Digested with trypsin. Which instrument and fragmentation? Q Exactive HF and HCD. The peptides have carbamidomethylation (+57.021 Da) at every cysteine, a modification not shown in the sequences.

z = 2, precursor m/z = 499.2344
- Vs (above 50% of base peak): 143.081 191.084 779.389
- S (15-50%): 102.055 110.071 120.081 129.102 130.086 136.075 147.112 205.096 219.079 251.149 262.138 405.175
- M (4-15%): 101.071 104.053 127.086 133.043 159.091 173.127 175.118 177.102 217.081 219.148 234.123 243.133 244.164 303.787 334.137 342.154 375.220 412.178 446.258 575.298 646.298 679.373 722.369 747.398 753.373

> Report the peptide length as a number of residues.
9 residues in total.

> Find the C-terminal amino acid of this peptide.
That is lysine (K).

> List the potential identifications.
  SMGFEAIDK: 0.99

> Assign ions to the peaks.
102.06: Imm-E; 104.05: Imm-M; 120.08: Imm-F; 129.10: y1-H2O; 130.09: y1-NH3; 147.11: y1; 177.10: internal GF-CO; 191.08: a2; 205.10: internal GF; 219.08: b2; 262.14: y2; 334.14: internal GFE; 375.22: y3; 405.18: internal GFEA; 446.26: y4; 575.30: y5; 722.37: y6; 779.39: y7

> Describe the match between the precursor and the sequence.
That is an error of -4.4 ppm, since the calculated m/z is 499.2366.

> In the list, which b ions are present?
b2.

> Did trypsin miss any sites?
No missed cleavages.

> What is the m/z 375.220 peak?
mz=375.220; ion=y3; description=the last 3 residues (IDK), charge 1+